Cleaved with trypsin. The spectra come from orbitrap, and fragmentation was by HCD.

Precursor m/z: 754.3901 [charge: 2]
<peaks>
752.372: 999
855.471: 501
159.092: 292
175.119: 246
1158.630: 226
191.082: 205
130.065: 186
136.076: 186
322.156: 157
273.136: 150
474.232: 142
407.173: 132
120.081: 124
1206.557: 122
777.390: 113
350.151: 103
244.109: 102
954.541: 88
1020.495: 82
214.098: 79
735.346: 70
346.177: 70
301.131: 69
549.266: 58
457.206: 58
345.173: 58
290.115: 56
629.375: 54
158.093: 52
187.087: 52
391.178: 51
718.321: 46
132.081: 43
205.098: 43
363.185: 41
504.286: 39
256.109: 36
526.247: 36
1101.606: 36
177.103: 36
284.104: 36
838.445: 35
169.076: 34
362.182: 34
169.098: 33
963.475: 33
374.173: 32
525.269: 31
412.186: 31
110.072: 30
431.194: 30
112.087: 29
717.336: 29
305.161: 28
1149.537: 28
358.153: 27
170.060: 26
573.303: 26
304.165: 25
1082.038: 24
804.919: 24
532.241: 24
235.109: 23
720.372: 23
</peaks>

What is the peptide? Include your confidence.
YWGFVPEANLVGR, very strong, 98%

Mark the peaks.
112.087	immonium R-NH3
120.081	immonium F
136.076	immonium Y
158.093	y1-NH3
159.092	immonium W
175.119	y1
304.165	internal-GFV
322.156	a2
350.151	b2
391.178	internal-WGF
407.173	b3
412.186	internal-PEAN
525.269	internal-PEANL
629.375	y6
838.445	y8-NH3
855.471	y8
954.541	y9
1101.606	y10
1158.630	y11

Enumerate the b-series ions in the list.
b2 and b3.

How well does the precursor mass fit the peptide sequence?
The theoretical value, m/z 754.3883, yields a relative error of +2.5 ppm.

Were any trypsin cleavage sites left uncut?
Count: 0.